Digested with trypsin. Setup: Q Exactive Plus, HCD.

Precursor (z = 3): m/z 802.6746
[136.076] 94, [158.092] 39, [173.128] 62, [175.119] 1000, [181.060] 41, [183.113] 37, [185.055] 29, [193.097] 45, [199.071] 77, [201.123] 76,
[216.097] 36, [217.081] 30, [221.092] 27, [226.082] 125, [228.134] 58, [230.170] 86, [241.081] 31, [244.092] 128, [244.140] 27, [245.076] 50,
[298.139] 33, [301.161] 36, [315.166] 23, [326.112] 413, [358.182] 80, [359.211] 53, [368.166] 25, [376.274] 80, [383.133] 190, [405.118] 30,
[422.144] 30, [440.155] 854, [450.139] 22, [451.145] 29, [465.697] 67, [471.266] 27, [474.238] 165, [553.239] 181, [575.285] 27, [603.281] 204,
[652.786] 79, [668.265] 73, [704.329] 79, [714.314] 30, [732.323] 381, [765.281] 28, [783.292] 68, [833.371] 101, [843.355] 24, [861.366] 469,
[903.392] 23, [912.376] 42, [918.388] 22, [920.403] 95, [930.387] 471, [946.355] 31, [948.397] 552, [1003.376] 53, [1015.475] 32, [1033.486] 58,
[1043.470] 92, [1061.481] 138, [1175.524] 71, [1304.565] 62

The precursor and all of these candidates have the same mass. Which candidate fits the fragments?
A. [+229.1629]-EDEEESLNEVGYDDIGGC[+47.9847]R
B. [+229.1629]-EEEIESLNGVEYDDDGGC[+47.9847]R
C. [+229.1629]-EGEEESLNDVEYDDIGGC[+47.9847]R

Answer A: [+229.1629]-EDEEESLNEVGYDDIGGC[+47.9847]R. How many b and y ions does each candidate match? 18 for A, 5 for B and 9 for C.

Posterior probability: 90%
Identified fragments: 175.119 y1+, 326.112 y2+, 383.133 y3+, 440.155 y4+, 553.239 y5+, 668.265 y6+, 783.292 y7+, 946.355 y8+, 1003.376 y9+, 359.211 b1+, 474.238 b2+, 603.281 b3+, 732.323 b4+, 861.366 b5+, 948.397 b6+, 1061.481 b7+, 1175.524 b8+, 1304.565 b9+, 158.092 y1-NH3+, 422.144 y4-H2O+, 765.281 y7-H2O+, 714.314 b4-H2O+, 843.355 b5-H2O+, 930.387 b6-H2O+, 1043.470 b7-H2O+, 575.285 a3+, 704.329 a4+, 833.371 a5+, 920.403 a6+, 1033.486 a7+, 173.128 int. SL-CO, 183.113 int. SL-H2O, 193.097 int. GY-CO, 199.071 int. ES-H2O, 201.123 int. SL, 216.097 int. NE-CO, 217.081 int. ES, 221.092 int. GY, 226.082 int. NE-H2O, 228.134 int. LN, 244.092 int. NE, 245.076 int. DE, 315.166 int. SLN, 451.145 int. GYDD, 136.076 imm Y, 230.170 tag ion